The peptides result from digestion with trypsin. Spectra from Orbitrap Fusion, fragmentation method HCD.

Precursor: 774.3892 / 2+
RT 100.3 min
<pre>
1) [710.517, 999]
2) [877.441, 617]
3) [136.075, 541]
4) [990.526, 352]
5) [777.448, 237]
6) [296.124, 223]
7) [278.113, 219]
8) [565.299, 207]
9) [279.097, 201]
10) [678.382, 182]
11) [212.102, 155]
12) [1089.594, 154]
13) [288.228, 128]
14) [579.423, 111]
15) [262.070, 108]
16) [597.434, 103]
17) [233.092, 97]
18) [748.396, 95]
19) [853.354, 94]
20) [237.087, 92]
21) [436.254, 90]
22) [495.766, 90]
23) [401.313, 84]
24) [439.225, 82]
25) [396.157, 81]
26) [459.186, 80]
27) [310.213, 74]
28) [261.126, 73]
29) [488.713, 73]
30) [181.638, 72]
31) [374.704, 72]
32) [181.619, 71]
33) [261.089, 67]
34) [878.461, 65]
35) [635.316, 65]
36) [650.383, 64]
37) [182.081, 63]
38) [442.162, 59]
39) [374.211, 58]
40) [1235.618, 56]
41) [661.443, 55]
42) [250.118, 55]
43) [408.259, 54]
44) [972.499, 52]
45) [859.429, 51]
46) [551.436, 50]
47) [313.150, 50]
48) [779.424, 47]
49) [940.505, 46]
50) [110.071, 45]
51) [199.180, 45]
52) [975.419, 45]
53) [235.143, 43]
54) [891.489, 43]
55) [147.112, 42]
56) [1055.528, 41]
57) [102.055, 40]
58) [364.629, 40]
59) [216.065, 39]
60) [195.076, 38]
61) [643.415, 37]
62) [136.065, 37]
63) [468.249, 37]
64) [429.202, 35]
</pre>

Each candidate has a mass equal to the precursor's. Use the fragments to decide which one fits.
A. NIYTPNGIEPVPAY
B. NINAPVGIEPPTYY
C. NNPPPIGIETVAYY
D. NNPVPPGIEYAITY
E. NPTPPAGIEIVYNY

The answer is E.

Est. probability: 0.99
Annotation:
- 877.441: b9
- 136.075: Y immonium
- 990.526: b10
- 296.124: y2
- 278.113: y2-H2O
- 565.299: PPAGIE internal
- 279.097: y2-NH3
- 212.102: b2
- 1089.594: b11
- 748.396: b8
- 436.254: PPAGI internal
- 459.186: y3
- 635.316: b7
- 182.081: y1
- 442.162: y3-NH3
- 1235.618: y11
- 859.429: b9-H2O
- 313.150: b3
- 102.055: E immonium
- 195.076: b2-NH3